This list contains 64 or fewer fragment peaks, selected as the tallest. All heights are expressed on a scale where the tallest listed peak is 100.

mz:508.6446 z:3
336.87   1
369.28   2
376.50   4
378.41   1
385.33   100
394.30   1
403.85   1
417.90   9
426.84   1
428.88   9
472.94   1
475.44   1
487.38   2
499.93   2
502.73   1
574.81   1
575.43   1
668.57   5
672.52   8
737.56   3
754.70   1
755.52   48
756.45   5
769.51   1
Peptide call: [TMT6plex]-DIPLSPPAQK[TMT6plex] (0.99)
Modified residues: a TMT 6/10/11-plex tag on the N-terminus and a TMT 6/10/11-plex tag on K10
Formula: C64[13C]8H120N14[15N]2O19
Calculated mass: 1522.9125 Da
Error: -0.3 ppm
Explained intensity: 89%
Interpreted peaks:
- 385.33: y5++
- 755.52: b5
- 417.90: b6-H2O++
- 428.88: y6++
- 672.52: y4
- 756.45: b5 13C
- 668.57: b4
- 737.56: b5-H2O
- 769.51: y5

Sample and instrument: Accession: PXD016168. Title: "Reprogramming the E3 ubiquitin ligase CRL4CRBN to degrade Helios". Source species: Homo sapiens. Sample conditions: run type: fraction series; strain: Jurkat; material: cells; health: T-cell acute lymphoblastic leukemia cell line; time: 4 hours; tmt channels: vehicle (DMSO) x3, ALV1 1 µM, ALV2 1 µM; fraction: 15. Protease: trypsin. The mass spectrometer used was Orbitrap Fusion Lumos, with CID as the fragmentation method. Fragment m/z values are accurate only to about 0.5.